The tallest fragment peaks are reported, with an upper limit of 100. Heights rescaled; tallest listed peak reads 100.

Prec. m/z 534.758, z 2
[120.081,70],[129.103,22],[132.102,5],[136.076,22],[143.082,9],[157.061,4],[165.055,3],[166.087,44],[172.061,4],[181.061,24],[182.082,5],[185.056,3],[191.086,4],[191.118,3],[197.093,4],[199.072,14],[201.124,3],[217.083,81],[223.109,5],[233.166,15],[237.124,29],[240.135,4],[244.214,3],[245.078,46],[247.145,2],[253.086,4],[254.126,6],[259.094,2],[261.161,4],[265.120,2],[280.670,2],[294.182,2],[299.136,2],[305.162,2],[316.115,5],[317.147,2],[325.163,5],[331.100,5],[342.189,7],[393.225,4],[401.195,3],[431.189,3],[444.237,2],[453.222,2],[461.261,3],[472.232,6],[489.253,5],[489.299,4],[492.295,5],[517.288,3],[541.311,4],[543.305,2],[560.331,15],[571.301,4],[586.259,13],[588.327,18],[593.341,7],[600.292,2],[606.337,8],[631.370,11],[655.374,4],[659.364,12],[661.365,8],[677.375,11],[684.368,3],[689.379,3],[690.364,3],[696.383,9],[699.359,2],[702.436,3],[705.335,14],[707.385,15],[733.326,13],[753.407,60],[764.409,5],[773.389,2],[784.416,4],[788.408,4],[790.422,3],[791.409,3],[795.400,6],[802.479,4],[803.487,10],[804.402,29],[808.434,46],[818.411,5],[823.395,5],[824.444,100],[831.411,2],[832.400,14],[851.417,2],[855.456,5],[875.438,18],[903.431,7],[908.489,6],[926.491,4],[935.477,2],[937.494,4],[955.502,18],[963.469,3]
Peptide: DEAGGRFVAF (prob. 99%)
Chemical formula: C48H69N13O15 | Calculated mass: 1067.5036 Da | Matched intensity: 52% | Bond coverage: 7 of 9 | Source protein: Ubiquitin recognition factor in ER-associated degradation protein 1 (UFD1, Q92890) | Location: 284-293 | Species: Homo sapiens
Peak assignments:
y1 166.087
y2 237.124
y6 696.383
y7 753.407
y8 824.444
b2 245.078
b3 316.115
b6 586.259
b7 733.326
b8 832.400
b9 903.431
y9-H2O 935.477
a2 217.083
a7 705.335
a8 804.402
a9 875.438
internal FV 247.145
internal AGGR 342.189
immonium F 120.081
Looks chimeric with: IFTNTVARF/2 at m/z 534.80, with b2 261.161, y3 393.225, y4 492.295, y5 593.341, y6 707.385, y7 808.434, y8 955.502

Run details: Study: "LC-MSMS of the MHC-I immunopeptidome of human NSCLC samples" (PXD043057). Organism: Homo sapiens. No enzymatic digestion preceded the measurement of these peptides. For these measurements the instrument was orbitrap.